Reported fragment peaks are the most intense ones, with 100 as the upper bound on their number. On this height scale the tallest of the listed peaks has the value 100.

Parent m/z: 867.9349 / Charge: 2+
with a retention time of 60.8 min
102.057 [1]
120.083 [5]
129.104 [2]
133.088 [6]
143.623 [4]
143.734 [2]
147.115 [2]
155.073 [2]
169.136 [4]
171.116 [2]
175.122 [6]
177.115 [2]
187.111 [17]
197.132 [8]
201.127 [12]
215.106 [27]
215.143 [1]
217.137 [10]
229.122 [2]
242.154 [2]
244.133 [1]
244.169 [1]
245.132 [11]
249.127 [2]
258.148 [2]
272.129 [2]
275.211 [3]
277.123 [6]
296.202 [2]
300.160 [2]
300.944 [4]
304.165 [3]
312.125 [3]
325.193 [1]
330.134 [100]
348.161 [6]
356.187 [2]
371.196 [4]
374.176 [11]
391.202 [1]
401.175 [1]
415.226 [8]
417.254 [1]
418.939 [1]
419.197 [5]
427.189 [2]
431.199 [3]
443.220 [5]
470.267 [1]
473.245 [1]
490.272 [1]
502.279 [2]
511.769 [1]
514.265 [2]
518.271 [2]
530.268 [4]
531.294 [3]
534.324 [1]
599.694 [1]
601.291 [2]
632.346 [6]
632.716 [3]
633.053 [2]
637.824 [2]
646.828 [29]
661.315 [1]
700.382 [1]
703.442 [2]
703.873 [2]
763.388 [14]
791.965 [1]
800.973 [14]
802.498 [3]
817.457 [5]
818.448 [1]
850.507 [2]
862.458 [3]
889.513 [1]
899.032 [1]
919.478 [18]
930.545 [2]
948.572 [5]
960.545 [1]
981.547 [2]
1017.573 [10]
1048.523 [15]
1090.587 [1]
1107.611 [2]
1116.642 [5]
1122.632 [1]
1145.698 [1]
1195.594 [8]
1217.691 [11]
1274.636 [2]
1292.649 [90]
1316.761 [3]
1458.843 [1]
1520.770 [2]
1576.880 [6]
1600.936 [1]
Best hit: DVDIPFEGVMTNIER
Reliability: near certain
Modifications: none
Chemical formula: C75H119N19O26S
Monoisotopic mass: 1733.8294 Da
Explained intensity: 70%
Bonds covered: 13 of 14
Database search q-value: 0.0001
Protein: UvrABC system protein A (uvrA, A0A2X0SCH9)
Protein positions: 370-384
Protein's organism: Brochothrix thermosphacta
Neutral mass: 1733.855 Da
Order not shown by the fragments: D1-V2
Annotated peaks:
- b3, 330.134
- y11, 1292.649
- y11^2+, 646.828
- b2, 215.106
- y8, 919.478
- a2, 187.111
- y9, 1048.523
- y6, 763.388
- DI-CO internal, 201.127
- PF internal, 245.132
- PFE internal, 374.176
- PF-CO internal, 217.137
- a4, 415.226
- y10, 1195.594
- y1, 175.122
- FE internal, 277.123
- y5, 632.346
- imm(F), 120.083
- b4, 443.220
- PFEGV internal, 530.268
- PFEG internal, 431.199
- y7, 862.458
- y4, 531.294
- y2, 304.165
- b3-H2O, 312.125
- FE-CO internal, 249.127
- y11-H2O, 1274.636
- y11-H2O^2+, 637.824
- y4-NH3, 514.265
- y13, 1520.770
- DI internal, 229.122
- PFEGVM internal, 661.315
- DIPF internal, 473.245
- imm(E), 102.057
- y3, 417.254

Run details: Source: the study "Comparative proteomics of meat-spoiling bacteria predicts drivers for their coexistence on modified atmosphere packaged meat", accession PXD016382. The sample: material: bacterial cells; medium: meat simulation medium; time: exponential growth phase. The peptides result from digestion with trypsin. Fragmentation was carried out by HCD, with Q Exactive HF-X as the instrument.